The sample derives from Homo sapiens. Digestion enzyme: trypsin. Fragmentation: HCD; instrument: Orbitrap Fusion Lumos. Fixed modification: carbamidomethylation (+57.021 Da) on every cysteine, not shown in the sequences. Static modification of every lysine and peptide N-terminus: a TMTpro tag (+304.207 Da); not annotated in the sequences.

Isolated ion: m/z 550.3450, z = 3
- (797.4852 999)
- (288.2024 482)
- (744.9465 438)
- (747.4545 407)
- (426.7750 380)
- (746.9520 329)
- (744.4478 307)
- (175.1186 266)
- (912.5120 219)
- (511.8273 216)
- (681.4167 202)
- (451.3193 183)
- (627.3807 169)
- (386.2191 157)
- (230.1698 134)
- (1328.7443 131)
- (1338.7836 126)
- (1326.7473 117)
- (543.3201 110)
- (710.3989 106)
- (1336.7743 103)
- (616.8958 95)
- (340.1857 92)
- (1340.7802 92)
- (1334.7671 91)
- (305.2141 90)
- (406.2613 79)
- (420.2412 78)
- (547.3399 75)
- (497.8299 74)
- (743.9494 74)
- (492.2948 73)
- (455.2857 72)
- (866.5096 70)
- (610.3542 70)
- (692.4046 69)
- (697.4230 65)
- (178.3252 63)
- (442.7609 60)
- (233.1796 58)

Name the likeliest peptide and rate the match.
KN[Deamidated]GIPLELR (almost certain, 99%)

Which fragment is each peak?
175.12 -> y1; 288.20 -> y2; 305.21 -> cleaved tag; 340.19 -> PLE internal; 426.78 -> b2²⁺; 455.29 -> b3²⁺; 511.83 -> b4²⁺; 610.35 -> y5-NH3; 616.90 -> b6²⁺; 627.38 -> y5; 681.42 -> b7²⁺; 797.49 -> y7; 912.51 -> y8

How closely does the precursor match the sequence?
Expected m/z 550.3462; deviation -2.3 ppm.